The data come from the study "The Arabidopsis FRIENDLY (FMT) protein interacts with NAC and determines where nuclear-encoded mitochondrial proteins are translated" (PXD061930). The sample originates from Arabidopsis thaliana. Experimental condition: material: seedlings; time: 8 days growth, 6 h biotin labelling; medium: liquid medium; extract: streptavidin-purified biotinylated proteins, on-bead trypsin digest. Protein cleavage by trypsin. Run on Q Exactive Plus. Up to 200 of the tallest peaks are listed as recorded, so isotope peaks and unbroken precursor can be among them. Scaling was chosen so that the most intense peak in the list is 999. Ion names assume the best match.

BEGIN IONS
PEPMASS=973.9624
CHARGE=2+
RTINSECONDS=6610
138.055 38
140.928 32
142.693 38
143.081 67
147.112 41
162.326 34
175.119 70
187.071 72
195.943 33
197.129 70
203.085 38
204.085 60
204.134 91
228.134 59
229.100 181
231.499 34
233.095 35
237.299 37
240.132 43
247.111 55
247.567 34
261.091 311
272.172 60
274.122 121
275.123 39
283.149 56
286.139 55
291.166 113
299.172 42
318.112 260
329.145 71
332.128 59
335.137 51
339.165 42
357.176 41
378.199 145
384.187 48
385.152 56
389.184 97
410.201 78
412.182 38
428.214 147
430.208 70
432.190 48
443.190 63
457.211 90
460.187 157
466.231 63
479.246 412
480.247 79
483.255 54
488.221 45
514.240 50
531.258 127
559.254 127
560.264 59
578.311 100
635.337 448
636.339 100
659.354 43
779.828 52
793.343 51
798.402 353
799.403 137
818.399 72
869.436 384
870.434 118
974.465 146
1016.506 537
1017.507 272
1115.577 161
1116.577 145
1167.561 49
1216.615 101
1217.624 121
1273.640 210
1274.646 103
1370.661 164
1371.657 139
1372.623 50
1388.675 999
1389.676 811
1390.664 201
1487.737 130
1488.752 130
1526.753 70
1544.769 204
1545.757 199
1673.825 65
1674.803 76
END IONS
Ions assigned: y1 = 147.11 | y2 = 204.13 | y3 = 291.17 | y4 = 378.20 | y5 = 479.25 | y6 = 578.31 | y7 = 635.34 | y8 = 798.40 | y9 = 869.44 | y10 = 1016.51 | y11 = 1115.58 | y12 = 1216.62 | y13 = 1273.64 | y14 = 1388.68 | y15 = 1487.74 | y16 = 1544.77 | b2 = 143.08 | b3 = 274.12 | b5 = 460.19 | b6 = 559.25 | y14-H2O = 1370.66 | y16-H2O = 1526.75 | b4-H2O = 385.15 | a5 = 432.19 | a6 = 531.26 | internal EG = 187.07 | internal AM = 203.09 | internal ME-CO = 233.10 | internal ME = 261.09 | internal EGV = 286.14 | internal MEG = 318.11 | internal GVN[Deamidated]G = 329.15 | internal AME = 332.13 | b3 isotope = 275.12 | y5 isotope = 480.25 | y7 isotope = 636.34 | y8 isotope = 799.40 | y9 isotope = 870.43 | y10 isotope = 1017.51 | y11 isotope = 1116.58 | y12 isotope = 1217.62 | y13 isotope = 1274.65 | y14-H2O isotope = 1371.66 | y14 isotope = 1389.68 | y15 isotope = 1488.75
Best match: AAMEGVN[Deamidated]GTVFAYGVTSSGK
Probability correct: 99%
Modifications: deamidation on N7; Theoretical neutral mass: 1945.9091 Da; Error: +0.6 ppm; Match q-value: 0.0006; Precursor neutral mass: 1945.910 Da; Order not shown by the fragments: none